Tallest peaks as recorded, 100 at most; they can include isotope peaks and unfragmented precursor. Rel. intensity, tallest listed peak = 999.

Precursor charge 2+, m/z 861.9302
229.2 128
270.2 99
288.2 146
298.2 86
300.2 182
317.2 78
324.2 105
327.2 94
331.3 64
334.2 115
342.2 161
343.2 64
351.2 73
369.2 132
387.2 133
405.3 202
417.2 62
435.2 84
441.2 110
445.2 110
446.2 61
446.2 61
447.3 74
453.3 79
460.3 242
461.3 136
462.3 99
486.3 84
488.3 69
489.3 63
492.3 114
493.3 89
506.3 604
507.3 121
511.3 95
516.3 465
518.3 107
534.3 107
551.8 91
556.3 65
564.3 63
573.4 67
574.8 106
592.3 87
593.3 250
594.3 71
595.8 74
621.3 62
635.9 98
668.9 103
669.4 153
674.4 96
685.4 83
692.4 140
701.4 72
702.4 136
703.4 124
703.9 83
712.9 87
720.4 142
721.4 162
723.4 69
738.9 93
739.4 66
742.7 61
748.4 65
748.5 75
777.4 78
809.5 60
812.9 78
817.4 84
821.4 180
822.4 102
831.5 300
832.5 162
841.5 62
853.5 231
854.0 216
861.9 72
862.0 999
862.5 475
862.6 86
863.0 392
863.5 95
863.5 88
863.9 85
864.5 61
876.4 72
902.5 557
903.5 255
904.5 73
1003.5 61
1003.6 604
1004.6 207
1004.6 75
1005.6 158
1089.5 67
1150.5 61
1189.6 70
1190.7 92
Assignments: 229.2 b2+, 300.2 b3+, 331.3 y3+, 369.2 b4-H2O+, 387.2 b4+, 460.3 y4+, 506.3 a5+, 516.3 b5-H2O+, 534.3 b5+, 556.3 y5-NH3+, 573.4 y5+, 668.9 y11++, 685.4 y6-NH3+, 692.4 a6+, 702.4 y6+, 720.4 b6+, 821.4 b7+, 822.4 b7+ isotope, 831.5 y7+, 832.5 y7+ isotope, 902.5 y8+, 903.5 y8+ isotope, 1003.6 y9+, 1004.6 y9+ isotope, 1150.5 b10+, 1189.6 y10+
Likeliest peptide: VEASFWTAEEIELAK (0.99)
PTMs: none
Theoretical neutral mass: 1721.8512 Da
Error: -3.1 ppm
Intensity explained: 38%
Backbone bonds with an ion: 11 of 14
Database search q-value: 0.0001
Organism: Saccharomyces cerevisiae
Precursor neutral mass: 1721.846 Da

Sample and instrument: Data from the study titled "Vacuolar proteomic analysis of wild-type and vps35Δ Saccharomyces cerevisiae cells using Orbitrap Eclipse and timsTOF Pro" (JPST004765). Source species: Saccharomyces cerevisiae. The protease here was trypsin. The fragment scans are low resolution (about ±0.5 m/z).